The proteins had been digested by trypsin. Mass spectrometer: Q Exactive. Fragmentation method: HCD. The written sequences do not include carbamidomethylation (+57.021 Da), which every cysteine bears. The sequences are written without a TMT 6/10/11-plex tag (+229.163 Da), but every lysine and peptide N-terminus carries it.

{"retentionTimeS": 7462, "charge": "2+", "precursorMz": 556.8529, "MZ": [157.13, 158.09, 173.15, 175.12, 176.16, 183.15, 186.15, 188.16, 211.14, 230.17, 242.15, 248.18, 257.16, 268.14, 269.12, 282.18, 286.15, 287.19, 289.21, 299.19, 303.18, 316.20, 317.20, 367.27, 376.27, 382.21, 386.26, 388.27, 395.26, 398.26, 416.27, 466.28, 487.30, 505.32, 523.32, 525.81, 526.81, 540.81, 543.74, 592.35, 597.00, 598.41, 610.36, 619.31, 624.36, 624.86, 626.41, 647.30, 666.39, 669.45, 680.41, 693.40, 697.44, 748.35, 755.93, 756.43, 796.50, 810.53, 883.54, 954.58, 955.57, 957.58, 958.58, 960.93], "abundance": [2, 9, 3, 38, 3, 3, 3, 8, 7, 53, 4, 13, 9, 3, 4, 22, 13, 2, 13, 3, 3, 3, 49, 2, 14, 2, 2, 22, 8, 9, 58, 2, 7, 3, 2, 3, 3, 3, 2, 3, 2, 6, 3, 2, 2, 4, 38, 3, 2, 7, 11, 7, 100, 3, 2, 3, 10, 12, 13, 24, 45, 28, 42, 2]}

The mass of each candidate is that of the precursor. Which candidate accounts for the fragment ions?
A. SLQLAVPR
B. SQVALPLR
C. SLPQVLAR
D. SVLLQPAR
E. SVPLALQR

SVPLALQR, listed as E.

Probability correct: 0.99
Fragment ions: y1-NH3 (158.09), y1 (175.12), int. PL-CO (183.15), int. PL (211.14), whole tag (230.17), int. LQ (242.15), int. PLA (282.18), y2-NH3 (286.15), a1 (289.21), y2 (303.18), b1 (317.20), a2 (388.27), int. PLAL (395.26), b2-H2O (398.26), b2 (416.27), y4 (487.30), int. PLALQ (523.32), a4 (598.41), b4 (626.41), a5 (669.45), y6-NH3 (680.41), b5 (697.44), y7 (796.50), b6 (810.53)